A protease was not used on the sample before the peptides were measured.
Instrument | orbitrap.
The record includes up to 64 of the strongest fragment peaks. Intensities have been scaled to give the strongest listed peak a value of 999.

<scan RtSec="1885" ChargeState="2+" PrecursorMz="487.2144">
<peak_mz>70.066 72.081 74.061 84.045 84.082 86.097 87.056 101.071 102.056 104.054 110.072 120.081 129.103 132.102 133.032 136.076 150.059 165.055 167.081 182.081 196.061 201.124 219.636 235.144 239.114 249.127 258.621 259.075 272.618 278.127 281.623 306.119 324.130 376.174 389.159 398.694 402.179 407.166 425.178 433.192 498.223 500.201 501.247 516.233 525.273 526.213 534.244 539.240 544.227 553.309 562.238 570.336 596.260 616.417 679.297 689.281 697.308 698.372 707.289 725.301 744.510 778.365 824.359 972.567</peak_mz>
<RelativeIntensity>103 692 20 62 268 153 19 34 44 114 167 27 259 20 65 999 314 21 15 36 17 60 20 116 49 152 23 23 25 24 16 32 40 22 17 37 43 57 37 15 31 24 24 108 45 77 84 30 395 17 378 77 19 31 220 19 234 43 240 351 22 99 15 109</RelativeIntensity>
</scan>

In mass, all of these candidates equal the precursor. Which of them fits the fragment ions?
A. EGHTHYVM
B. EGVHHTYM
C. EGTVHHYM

EGHTHYVM, candidate A. The b and y ions that match come to 7 for A, 2 for B and 2 for C.

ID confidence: confident, 99%
Marked peaks: 136.076 [imm(Y)], 72.081 [imm(V)], 544.227 [b5-H2O], 562.238 [b5], 725.301 [b6], 150.059 [y1], 707.289 [b6-H2O], 697.308 [a6], 110.072 [imm(H)], 249.127 [y2], 104.054 [imm(M)], 534.244 [a5], 84.045 [imm(E-H2O)], 407.166 [b4-H2O], 239.114 [int. HT], 102.056 [a1], 402.179 [int. THY], 324.130 [b3], 425.178 [b4], 306.119 [b3-H2O], 539.240 [int. HTHY], 272.618 [b5-H2O^2+], 501.247 [int. THYV], 376.174 [int. HTH], 74.061 [imm(T)], 281.623 [b5^2+], 433.192 [int. GHTH]